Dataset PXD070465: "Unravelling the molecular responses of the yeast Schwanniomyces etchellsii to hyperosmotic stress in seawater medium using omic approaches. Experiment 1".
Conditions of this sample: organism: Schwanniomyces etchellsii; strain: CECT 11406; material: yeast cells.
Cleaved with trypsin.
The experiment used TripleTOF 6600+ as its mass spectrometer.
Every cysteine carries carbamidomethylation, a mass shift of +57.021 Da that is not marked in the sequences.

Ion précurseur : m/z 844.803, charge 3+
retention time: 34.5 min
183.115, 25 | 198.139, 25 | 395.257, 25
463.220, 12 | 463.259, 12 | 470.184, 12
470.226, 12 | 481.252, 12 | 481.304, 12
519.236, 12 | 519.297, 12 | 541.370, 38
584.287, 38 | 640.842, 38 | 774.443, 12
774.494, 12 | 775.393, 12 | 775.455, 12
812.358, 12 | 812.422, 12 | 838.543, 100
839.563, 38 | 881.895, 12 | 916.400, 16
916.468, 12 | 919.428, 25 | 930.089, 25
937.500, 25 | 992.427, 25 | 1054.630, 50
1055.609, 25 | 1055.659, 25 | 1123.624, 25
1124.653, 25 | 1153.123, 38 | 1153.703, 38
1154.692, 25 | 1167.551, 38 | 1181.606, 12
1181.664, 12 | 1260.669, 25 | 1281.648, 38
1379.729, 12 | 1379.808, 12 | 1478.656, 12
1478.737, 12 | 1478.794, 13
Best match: NLDTLVHSGTELVVTDPSLPIALK
Estimated confidence: 0.90
Runners-up: none close
Modifications: none
Elemental formula: C113H190N28O37
Intensity explained: 35%
Neutral mass: 2531.387 Da
Residues the ladder does not order: N1-L2, D3-E11, L12-V13, T15-D16, P17-L19, P20-K24
What each peak is: y8 (838.543); y10 (1054.630); y5 (541.370); b11++ (584.287); y22++ (1153.123); y11 (1153.703); b11 (1167.551); b14 (1478.794); y10-NH3++ (519.297); b13 (1379.729)